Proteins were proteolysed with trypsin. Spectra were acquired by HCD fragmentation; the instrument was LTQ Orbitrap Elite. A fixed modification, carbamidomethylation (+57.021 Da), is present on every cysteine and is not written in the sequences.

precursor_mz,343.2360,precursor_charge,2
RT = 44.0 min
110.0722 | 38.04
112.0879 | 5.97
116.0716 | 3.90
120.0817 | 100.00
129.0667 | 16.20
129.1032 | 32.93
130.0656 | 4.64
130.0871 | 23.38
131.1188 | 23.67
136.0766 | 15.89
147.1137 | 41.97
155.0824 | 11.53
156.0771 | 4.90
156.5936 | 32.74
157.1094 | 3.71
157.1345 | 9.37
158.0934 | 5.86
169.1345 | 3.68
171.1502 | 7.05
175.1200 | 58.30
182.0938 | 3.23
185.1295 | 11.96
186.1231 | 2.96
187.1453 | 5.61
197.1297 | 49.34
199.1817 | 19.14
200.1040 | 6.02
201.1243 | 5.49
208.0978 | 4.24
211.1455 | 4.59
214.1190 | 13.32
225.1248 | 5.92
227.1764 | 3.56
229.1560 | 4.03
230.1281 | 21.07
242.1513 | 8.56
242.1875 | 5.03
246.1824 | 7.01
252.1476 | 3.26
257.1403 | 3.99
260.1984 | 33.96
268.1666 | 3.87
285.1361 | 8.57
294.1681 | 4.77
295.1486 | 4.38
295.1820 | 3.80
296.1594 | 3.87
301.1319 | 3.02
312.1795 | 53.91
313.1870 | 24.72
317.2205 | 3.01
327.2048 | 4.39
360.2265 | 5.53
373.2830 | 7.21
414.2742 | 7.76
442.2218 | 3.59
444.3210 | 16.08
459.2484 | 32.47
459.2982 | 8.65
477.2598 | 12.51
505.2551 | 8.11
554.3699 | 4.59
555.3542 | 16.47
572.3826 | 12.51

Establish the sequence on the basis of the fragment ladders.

The neutral mass is 684.457 Da for the 2+ precursor at m/z 343.2360.

Beginning at water plus a proton (19.018), read the y ions from the C-terminus:
y1 147.1137: +128.0959 = K
y2 260.1984: +113.0847 = L/I
y3 373.2830: +113.0846 = L/I
y4 444.3210: +71.0380 = A
The last y ion falls 241.14 short of MH+, which corresponds to a mass that would fit L/I + Q

Beginning at a proton (1.007), read the b ions from the N-terminus:
b2 185.1295: +184.1222 = a mass that would fit A + L/I
b3 242.1513: +57.0218 = G
b4 313.1870: +71.0357 = A
Going from the last b ion to the whole peptide (MH+ minus water): 354.27 = residues not identified by this step

Partial sequence: <gap 184.1222>GALLK. Read L as L or I.

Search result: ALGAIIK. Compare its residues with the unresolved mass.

184.1222 Da is AL, whose residues add up to 184.121.
The peptide's calculated mass is 684.453 Da.

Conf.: strong, 85%
Could also be: LAGAIIK [very weak, 10%]; IAAGLIK [very weak, 5%]
What each peak is for the leading candidate:
- y1+ +K, 147.1137
- y2+ +I, 260.1984
- y3+ +I, 373.2830
- y4+ +A, 444.3210
- b2+ +AL, 185.1295
- b3+ +G, 242.1513
- b4+ +A, 313.1870
- y1-H2O+, 129.1032
- y1-NH3+, 130.0871
- y2-H2O+, 242.1875
- a2+, 157.1345